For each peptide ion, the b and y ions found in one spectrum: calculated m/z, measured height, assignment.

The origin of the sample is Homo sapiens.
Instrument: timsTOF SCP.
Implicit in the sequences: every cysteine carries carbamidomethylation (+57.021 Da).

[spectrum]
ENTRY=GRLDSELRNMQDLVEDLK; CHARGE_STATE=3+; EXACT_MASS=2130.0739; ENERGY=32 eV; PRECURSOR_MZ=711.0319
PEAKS
260.197,100 = y2
375.224,63 = y3
504.266,97 = y4
658.315,20 = b6
708.338,77 = b12^2
716.419,66 = y6
764.880,79 = b13^2
936.449,97 = b16^2

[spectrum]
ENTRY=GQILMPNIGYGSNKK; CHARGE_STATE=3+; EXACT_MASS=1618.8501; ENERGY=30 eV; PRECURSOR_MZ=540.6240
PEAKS
299.171,15 = b3
377.198,50 = y7^2
412.255,27 = b4
476.283,30 = y4
490.762,38 = y9^2
533.304,49 = y5
539.288,100 = y10^2
543.296,21 = b5
604.808,73 = y11^2
640.349,33 = b6
661.350,28 = y12^2
696.367,26 = y6
717.892,21 = y13^2
753.389,51 = y7
754.392,56 = b7
866.473,69 = y8
867.476,31 = b8
980.516,19 = y9
1077.569,36 = y10

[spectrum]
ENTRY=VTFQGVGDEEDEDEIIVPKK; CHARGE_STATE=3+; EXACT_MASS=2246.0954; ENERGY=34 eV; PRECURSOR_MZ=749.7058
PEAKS
348.192,47 = b3
372.261,47 = y3
413.773,38 = y7^2
471.287,8 = y8^2
471.329,45 = y4
476.250,38 = b4
533.272,43 = b5
535.808,49 = y9^2
584.413,52 = y5
593.322,45 = y10^2
632.340,28 = b6
689.362,39 = b7
697.497,35 = y6
722.364,76 = y12^2
779.878,49 = y13^2
804.389,30 = b8
808.388,34 = y14^2
826.540,32 = y7
857.923,38 = y15^2
886.433,100 = y16^2
933.431,19 = b9
941.567,16 = y8
950.463,38 = y17^2
1023.997,40 = y18^2
1070.609,39 = y9
1074.521,53 = y19^2
1306.543,46 = b12

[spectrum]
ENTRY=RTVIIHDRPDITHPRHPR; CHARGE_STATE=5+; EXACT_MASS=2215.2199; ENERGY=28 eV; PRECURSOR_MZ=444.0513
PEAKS
258.156,31 = b2
272.172,14 = y2
331.696,44 = y5^2
357.224,81 = b3
409.231,37 = y3
418.243,27 = b7^2
450.749,37 = y7^2
470.309,100 = b4
507.291,35 = y8^2
564.805,36 = y9^2
583.393,49 = b5
602.333,36 = b10^2
613.331,35 = y10^2
662.385,22 = y5
691.382,25 = y11^2
709.399,24 = b12^2
748.895,36 = y12^2
817.425,15 = y13^2
835.478,15 = b7